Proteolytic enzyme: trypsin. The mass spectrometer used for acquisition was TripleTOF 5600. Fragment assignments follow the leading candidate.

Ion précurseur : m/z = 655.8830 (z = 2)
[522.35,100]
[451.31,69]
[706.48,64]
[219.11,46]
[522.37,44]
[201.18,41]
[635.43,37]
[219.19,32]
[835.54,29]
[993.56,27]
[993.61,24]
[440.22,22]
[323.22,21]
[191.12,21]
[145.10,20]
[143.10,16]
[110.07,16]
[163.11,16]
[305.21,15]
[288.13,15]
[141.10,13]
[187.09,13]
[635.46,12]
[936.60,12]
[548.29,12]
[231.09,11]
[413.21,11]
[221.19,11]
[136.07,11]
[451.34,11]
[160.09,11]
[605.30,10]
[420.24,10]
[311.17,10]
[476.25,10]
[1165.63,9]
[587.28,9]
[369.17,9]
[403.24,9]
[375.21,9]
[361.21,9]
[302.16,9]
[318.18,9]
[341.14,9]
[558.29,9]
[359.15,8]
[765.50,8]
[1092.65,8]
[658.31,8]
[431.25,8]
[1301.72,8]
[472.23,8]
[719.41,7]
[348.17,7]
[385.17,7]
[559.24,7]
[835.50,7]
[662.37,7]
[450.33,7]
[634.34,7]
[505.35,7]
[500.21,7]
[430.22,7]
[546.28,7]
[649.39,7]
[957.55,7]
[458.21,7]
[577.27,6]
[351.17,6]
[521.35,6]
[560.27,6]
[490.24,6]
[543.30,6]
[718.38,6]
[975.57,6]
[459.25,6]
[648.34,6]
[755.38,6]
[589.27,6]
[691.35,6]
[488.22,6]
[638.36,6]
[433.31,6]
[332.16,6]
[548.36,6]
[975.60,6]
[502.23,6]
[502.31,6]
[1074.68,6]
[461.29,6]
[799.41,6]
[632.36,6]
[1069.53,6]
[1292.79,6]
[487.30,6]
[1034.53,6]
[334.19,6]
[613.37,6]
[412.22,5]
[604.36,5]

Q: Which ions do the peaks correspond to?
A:
y1 451.31
y2 522.35
y3 635.43
y4 706.48
y5 835.54
y7 993.61
y8 1092.65
b2 219.11
b3 318.18
b4 375.21
b5 476.25
b6 605.30
y1-H2O 433.31
y7-H2O 975.57
b6-H2O 587.28
b7-H2O 658.31
a2 191.12
int(GTEA) 359.15
whole tag 305.21

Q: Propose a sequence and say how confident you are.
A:
#1 FAVGTEAIAK[iTRAQ8plex] - 0.99

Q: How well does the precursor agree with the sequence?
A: Theoretical m/z = 655.8847, thus error = -2.6 ppm.

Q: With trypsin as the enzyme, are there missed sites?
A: Zero missed sites.